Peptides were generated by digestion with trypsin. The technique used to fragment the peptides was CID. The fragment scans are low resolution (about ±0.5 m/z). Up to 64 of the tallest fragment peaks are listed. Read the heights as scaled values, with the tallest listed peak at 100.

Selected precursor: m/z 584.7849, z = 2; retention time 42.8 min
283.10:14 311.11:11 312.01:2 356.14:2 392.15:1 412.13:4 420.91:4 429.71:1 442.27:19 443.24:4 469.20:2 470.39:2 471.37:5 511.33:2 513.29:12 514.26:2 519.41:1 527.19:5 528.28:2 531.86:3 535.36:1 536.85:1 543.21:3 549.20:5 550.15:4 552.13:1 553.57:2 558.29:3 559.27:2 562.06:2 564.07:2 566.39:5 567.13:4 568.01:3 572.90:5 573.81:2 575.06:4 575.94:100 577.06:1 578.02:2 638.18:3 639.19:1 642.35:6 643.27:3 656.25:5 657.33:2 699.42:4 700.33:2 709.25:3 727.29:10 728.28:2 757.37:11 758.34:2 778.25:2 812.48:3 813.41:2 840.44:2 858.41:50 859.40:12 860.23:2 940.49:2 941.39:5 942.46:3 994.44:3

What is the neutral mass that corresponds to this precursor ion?
The calculation (m/z − 1.00728) × 2 returns 1167.555 Da.

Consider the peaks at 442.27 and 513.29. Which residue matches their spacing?
Gap of 71.02 observed, consistent with residue mass 71.04 for alanine (A).

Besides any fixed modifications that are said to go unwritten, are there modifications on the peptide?
No.

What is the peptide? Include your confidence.
FYTDEAPGLR
ID confidence: almost certain
Alternatives: none found

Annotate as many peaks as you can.
442.27 y4, 513.29 y5, 642.35 y6, 757.37 y7, 858.41 y8, 511.33 y9^2, 311.11 b2, 412.13 b3, 527.19 b4, 656.25 b5, 727.29 b6, 994.44 b9, 638.18 b5-H2O, 709.25 b6-H2O, 283.10 a2, 575.94 parent-H2O^2, 443.24 y4+i, 514.26 y5+i, 528.28 b4+i, 639.19 b5-H2O+i, 643.27 y6+i, 657.33 b5+i, 728.28 b6+i, 758.34 y7+i, 859.40 y8+i

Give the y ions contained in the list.
y4, y5, y6, y7, y8 and y9.

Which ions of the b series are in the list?
b2, b3, b4, b5, b6 and b9.